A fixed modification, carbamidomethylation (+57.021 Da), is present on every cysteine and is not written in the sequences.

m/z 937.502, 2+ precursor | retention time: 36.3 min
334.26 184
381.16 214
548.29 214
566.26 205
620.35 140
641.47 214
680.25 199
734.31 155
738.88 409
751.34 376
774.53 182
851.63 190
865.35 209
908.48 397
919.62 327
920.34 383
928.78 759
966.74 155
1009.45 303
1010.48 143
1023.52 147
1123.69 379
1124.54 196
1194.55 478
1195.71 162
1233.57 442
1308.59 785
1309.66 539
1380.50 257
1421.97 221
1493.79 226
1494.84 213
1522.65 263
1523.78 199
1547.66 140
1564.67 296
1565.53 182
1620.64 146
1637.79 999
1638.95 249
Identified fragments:
334.26	b3-18
381.16	y3
548.29	b5-18
566.26	b5
641.47	y5
680.25	b6
734.31	b7-17
751.34	b7
851.63	y7
865.35	b8
908.48	y8
928.78	prec-18^2
1009.45	y9
1010.48	y9 isotope
1023.52	b10
1123.69	y10
1124.54	y10 isotope
1194.55	y11
1195.71	y11 isotope
1233.57	b12
1308.59	y12
1309.66	y12 isotope
1380.50	b13
1421.97	y13
1493.79	b14
1494.84	b14 isotope
1522.65	y14
1523.78	y14 isotope
1547.66	b15-17
1564.67	b15
1565.53	b15 isotope
1620.64	y15-17
1637.79	y15
1638.95	y15 isotope
Top hit: HVDTLNANTGPIFLAYK
Confidence: 90%
Modified residues: none
Elemental formula: C86H132N22O25
Calculated mass: 1872.9734 Da
Backbone bonds with an ion: 13 of 16
Observed mass: 1872.989 Da

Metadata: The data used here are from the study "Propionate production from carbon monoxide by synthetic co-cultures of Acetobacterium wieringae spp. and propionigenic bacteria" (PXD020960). The study's record names Acetobacterium wieringae and Anaerotignum neopropionicum DSM 3847. Experimental condition: strain: Acetobacterium wieringae strain JM + Anaerotignum neopropionicum DSM 3847; material: cell pellet; treatment: carbon monoxide with 20 mM acetate; medium: basal medium with 1 mM formate, 0.1 g/L yeast extract, 20 mM acetate, CO/N2/CO2 (50:30:20) headspace; time: day 15; extract: SDS lysate, in-gel trypsin digest; fraction: gel slice 2. Digestion: trypsin. Run on LTQ Orbitrap, fragmented with CID. Fragment m/z values are accurate only to about 0.5.